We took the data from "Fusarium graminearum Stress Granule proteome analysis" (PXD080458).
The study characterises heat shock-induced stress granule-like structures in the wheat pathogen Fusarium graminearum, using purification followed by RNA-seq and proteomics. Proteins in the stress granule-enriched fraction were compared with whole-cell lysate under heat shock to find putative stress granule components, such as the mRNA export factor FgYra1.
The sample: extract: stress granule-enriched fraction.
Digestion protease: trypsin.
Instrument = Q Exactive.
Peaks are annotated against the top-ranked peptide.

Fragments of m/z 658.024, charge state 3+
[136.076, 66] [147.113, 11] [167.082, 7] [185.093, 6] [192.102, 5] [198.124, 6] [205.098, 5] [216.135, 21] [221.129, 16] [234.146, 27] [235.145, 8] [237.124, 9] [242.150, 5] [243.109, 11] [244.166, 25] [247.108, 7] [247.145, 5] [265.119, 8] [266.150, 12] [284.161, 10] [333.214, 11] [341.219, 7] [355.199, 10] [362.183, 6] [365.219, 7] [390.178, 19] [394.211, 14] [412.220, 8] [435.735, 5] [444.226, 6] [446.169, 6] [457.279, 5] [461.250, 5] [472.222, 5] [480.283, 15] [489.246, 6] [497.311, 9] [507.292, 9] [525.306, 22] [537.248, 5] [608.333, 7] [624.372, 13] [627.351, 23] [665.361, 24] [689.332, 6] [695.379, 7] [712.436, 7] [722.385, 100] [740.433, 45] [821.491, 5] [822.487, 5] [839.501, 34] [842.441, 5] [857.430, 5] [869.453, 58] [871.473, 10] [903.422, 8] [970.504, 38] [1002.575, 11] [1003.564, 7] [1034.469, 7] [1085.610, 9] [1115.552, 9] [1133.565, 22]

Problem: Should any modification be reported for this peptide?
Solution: The answer is no.

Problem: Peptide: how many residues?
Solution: It has 19 residues.

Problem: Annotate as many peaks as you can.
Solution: {"y1": 147.113, "y2": 234.146, "y3": 333.214, "y4": 480.283, "y6": 665.361, "y7": 722.385, "y8": 869.453, "y9": 970.504, "y10": 1133.565, "b2": 216.135, "b7": 627.351, "b8": 740.433, "b9": 839.501, "y10-H2O": 1115.552, "b2-H2O": 198.124, "b4-NH3++": 192.102, "b9-H2O": 821.491, "b11-H2O": 1085.610, "a8": 712.436, "int. PS-H2O": 167.082, "int. PS": 185.093, "int. FG": 205.098, "int. YT-CO": 237.124, "int. AGI": 242.150, "int. GGQ": 243.109, "int. YT-H2O": 247.108, "int. FV": 247.145, "int. YT": 265.119, "int. PSV-H2O": 266.150, "int. PSV": 284.161, "int. VAGI": 341.219, "int. PSVA": 355.199, "int. FGGQ": 390.178, "int. PSVAG": 412.220, "int. PSVAGI": 525.306, "imm(Y)": 136.076, "b9-H2O isotope": 822.487}

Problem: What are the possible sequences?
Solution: SKPSVAGIVYTFGGQFVSK
Probability correct: 0.99
Further peaks fit a co-eluting peptide: ATASPPAVFVMDVC[Carbamidomethyl]AVDPK, 3+, precursor 659.00. Ions: y2 244.166, y6 689.332, b8 695.379, b9 842.441, y8 903.422, y9 1034.469